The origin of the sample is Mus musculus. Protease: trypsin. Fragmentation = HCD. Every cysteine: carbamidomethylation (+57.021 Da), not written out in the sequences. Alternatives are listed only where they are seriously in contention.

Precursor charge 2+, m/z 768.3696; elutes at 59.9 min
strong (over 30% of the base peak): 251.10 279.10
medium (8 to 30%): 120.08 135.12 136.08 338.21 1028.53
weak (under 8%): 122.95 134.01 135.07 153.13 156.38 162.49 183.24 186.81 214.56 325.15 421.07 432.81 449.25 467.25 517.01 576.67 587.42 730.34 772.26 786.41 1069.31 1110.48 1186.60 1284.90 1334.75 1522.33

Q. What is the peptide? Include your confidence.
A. DYASALETFAEGQK[+6.0201]
Reliability: confident, 99%

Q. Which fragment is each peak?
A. 120.08: imm F | 135.12: y1-18 | 136.08: imm Y | 153.13: y1 | 251.10: a2 | 279.10: b2 | 338.21: y3 | 449.25: y4-18 | 467.25: y4 | 786.41: y7 | 1028.53: y9 | 1186.60: y11

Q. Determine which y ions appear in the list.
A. y1, y3, y4, y7, y9 and y11.